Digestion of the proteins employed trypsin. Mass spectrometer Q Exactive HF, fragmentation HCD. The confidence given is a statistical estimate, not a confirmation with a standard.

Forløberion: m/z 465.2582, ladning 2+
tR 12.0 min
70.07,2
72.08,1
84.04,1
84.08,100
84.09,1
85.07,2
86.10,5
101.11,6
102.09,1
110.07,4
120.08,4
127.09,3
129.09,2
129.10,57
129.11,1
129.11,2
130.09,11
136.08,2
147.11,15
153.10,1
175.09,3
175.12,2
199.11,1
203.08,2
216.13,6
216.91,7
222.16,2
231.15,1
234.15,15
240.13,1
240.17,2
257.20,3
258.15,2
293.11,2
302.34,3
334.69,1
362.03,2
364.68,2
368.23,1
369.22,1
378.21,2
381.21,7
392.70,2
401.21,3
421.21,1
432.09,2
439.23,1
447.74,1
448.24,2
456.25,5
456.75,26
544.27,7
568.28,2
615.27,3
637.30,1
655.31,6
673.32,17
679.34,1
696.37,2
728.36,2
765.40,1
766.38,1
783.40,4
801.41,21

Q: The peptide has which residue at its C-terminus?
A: Lysine, i.e. K.

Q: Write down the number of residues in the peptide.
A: The peptide has 7 residues.

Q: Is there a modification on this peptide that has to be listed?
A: No, none to report.

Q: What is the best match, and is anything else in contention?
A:
#1 KKEYFSK | high, 99%

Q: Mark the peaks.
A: 84.08 immonium K-NH3, 129.10 y1-H2O, 456.75 precursor-NH3++, 801.41 y6, 673.32 y5, 234.15 y2, 147.11 y1, 130.09 y1-NH3, 381.21 y3, 544.27 y4, 655.31 y5-H2O, 101.11 a1, 216.13 y2-H2O, 456.25 precursor-H2O++, 120.08 immonium F, 783.40 b6, 401.21 y6++, 257.20 b2, 240.17 b2-NH3, 293.11 internal EY, 568.28 internal KEYF, 136.08 immonium Y, 258.15 internal KE, 696.37 b5, 392.70 y6-NH3++, 368.23 b3-H2O, 84.04 immonium E-H2O, 240.13 internal KE-H2O, 679.34 b5-NH3, 766.38 b6-NH3, 765.40 b6-H2O, 421.21 internal KEY